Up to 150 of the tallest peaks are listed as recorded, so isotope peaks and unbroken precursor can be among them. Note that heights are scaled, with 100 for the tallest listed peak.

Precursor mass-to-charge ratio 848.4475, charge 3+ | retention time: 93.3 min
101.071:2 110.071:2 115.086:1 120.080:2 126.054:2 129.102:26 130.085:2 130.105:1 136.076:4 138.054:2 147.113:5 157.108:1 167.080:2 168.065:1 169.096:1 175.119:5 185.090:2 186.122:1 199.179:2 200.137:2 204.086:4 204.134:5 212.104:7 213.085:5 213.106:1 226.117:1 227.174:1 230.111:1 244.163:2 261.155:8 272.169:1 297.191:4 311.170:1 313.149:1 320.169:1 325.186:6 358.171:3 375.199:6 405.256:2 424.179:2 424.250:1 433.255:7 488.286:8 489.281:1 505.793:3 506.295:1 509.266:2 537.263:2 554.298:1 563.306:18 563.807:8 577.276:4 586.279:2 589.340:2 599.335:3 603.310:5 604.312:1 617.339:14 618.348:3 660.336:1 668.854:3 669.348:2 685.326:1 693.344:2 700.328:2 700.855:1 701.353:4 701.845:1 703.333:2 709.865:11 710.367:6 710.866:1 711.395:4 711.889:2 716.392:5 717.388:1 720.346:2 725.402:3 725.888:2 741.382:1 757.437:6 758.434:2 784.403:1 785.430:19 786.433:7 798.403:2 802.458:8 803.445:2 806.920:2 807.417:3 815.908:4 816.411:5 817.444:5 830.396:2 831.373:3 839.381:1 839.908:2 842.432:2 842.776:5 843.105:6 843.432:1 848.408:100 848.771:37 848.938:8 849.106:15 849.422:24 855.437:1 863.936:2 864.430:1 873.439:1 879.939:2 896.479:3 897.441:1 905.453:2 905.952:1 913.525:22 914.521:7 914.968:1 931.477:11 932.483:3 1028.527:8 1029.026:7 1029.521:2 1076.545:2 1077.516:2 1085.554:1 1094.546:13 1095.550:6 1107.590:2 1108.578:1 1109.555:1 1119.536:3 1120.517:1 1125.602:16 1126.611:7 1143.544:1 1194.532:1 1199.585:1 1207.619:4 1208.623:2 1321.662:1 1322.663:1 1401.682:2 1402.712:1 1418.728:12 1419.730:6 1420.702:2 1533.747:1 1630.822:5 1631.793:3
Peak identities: y1-18 = 129.102; y1-17 = 130.085; y1-18 isotope = 130.105; Y immonium = 136.076; y1 = 147.113; int. PS-18 = 167.080; int. PA = 169.096; int. PS = 185.090; y2-18 = 186.122; int. AK = 200.137; y2 = 204.134; int. PN = 212.104; int. PD = 213.085; int. PN isotope = 213.106; y3 = 261.155; int. PAK = 297.191; b2 = 320.169; int. PNL = 325.186; y4-17 = 358.171; y4 = 375.199; a3 = 405.256; b3 = 433.255; y5 = 488.286; b9^2 = 505.793; b9^2 isotope = 506.295; int. PDPNL = 537.263; b10-18^2 = 554.298; b10^2 = 563.306; b10^2 isotope = 563.807; y6-17 = 586.279; b5-18 = 599.335; y6 = 603.310; y6 isotope = 604.312; b5 = 617.339; b5 isotope = 618.348; b12-17^2 = 660.336; b12^2 = 668.854; int. PDPNLY = 700.328; y13-18^2 = 700.855; y13-17^2 = 701.353; y13^2 = 709.865; y13^2 isotope = 710.367; y13^2 2nd isotope = 710.866; y7 = 716.392; b13^2 = 725.402; a7 = 757.437; a7 isotope = 758.434; b7 = 785.430; b7 isotope = 786.433; b14-17^2 = 798.403; b14^2 = 806.920; b14^2 isotope = 807.417; y15^2 = 815.908; y15^2 isotope = 816.411; y8 = 817.444; precursor-18^3 = 842.432; precursor-17^3 = 842.776; precursor-17^3 isotope = 843.105; b15-17^2 = 855.437; b8 = 913.525; b8 isotope = 914.521; y9 = 931.477; y9 isotope = 932.483; b18^2 = 1028.527; b18^2 isotope = 1029.026; b18^2 2nd isotope = 1029.521; y10-18 = 1076.545; y10-17 = 1077.516; y10 = 1094.546; y10 isotope = 1095.550; b10-18 = 1107.590; b10-17 = 1108.578; b10 = 1125.602; b10 isotope = 1126.611; y11 = 1207.619; y11 isotope = 1208.623; y12 = 1321.662; y12 isotope = 1322.663; y13-17 = 1401.682; y13 = 1418.728; y13 isotope = 1419.730; y14 = 1533.747; y15 = 1630.822
Putative IDs:
1. RYLPSPAKPDPNLYNTLDLNGGK, almost certain, 99%
Modifications: none
Molecular formula: C114H179N31O35
Calculated mass: 2542.3180 Da
Precursor mass error: +1.1 ppm
Bonds covered: 19 of 22
From protein: Band 3 anion transport protein (Slc4a1, P04919)
Protein positions: 359-381
Measured neutral mass: 2542.321 Da

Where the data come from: This one is from Mus musculus. Experimental condition: genotype: wild type; material: lung; extract: integral membrane fraction (carbonate-extracted); time: adult. Protein cleavage by trypsin.